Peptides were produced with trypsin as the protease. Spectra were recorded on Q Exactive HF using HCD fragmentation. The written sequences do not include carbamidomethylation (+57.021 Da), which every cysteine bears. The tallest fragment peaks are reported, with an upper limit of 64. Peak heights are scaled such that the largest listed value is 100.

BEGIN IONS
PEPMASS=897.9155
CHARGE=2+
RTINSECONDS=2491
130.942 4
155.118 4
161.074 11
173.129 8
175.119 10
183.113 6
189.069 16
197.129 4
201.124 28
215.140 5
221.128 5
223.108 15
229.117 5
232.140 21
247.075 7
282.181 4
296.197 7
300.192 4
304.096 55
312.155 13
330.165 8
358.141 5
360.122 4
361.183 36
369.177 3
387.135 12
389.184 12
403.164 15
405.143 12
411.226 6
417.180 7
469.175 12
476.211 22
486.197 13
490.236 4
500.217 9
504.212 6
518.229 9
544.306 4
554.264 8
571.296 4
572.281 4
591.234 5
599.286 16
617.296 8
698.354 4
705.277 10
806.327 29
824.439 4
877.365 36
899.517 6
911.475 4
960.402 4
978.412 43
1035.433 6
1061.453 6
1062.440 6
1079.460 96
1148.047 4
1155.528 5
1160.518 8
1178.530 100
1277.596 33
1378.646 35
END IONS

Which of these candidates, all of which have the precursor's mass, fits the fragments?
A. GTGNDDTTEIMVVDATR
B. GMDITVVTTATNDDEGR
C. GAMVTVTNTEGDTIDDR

Selected: B, GMDITVVTTATNDDEGR. Number of matched b and y ions: 1 for A, 18 for B and 1 for C.

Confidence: 0.99
Assignments:
161.074 → a2+
173.129 → internal TV-CO
175.119 → y1+
183.113 → internal TV-H2O
189.069 → b2+
197.129 → internal IT-H2O
201.124 → internal TV
215.140 → internal IT
229.117 → internal DI
232.140 → y2+
247.075 → internal MD
282.181 → internal TVV-H2O
300.192 → internal TVV
304.096 → b3+
312.155 → internal DIT-H2O
330.165 → internal DIT
361.183 → y3+
389.184 → a4+
417.180 → b4+
476.211 → y4+
490.236 → a5+
500.217 → b5-H2O+
518.229 → b5+
591.234 → y5+
599.286 → b6-H2O+
617.296 → b6+
698.354 → b7-H2O+
705.277 → y6+
806.327 → y7+
877.365 → y8+
960.402 → y9-H2O+
978.412 → y9+
1061.453 → y10-H2O+
1062.440 → y10-NH3+
1079.460 → y10+
1160.518 → y11-H2O+
1178.530 → y11+
1277.596 → y12+
1378.646 → y13+